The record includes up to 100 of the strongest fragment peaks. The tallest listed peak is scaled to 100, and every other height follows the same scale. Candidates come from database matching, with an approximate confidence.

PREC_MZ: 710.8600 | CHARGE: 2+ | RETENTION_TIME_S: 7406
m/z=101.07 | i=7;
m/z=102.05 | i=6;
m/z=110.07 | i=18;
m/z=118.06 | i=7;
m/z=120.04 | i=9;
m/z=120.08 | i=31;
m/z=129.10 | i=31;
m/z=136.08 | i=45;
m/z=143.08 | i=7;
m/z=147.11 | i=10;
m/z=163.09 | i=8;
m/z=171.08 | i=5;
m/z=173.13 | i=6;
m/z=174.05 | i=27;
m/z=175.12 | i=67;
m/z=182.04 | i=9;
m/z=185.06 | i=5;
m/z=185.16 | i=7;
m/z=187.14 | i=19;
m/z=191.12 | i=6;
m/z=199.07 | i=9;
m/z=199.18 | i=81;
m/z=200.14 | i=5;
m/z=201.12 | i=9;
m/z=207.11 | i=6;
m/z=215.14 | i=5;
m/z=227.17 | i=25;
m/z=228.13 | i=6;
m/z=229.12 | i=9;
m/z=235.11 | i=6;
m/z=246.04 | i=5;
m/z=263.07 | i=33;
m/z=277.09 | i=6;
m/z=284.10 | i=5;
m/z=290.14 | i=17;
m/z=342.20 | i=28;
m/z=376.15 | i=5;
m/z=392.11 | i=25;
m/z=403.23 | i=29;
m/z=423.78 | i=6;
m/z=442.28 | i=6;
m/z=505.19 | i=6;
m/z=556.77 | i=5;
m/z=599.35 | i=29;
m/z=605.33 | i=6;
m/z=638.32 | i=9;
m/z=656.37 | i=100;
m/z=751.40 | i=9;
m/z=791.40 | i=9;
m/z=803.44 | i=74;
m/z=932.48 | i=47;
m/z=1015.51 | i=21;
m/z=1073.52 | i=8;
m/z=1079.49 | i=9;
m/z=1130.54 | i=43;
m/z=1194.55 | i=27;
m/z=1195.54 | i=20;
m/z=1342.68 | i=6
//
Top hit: LLDM(+15.99)EFGPVLDR (0.99)
Mods: oxidation on M4 | Chemical formula: C63H101N15O20S | Share of listed intensity explained: 66% | Bonds covered: 9 of 11 | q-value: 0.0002 | Protein match: ATP-dependent rRNA helicase RRP3 (RRP3, P38712) | Location: 236-247 | Residues whose order the peaks leave open: P8-V9
What each peak is: 175.12: y1, 290.14: y2, 403.23: y3, 599.35: y5, 656.37: y6, 803.44: y7, 932.48: y8, 1194.55: y10, 227.17: b2, 342.20: b3, 1015.51: y9-CH4SO, 1130.54: y10-CH4SO, 199.18: a2, 201.12: int. LD-CO, 229.12: int. LD, 263.07: int. DM(+15.99), 277.09: int. M(+15.99)E, 376.15: int. LDM(+15.99), 392.11: int. DM(+15.99)E, 505.19: int. LDM(+15.99)E, 102.05: imm(E), 120.08: imm(F)

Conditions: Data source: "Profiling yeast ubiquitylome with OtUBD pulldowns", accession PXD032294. The sample was prepared from Saccharomyces cerevisiae. Experimental condition: material: whole cell lysate, affinity pulldown eluate; medium: YPD; time: mid-exponential phase. Enzyme: trypsin. Instrument | Q Exactive.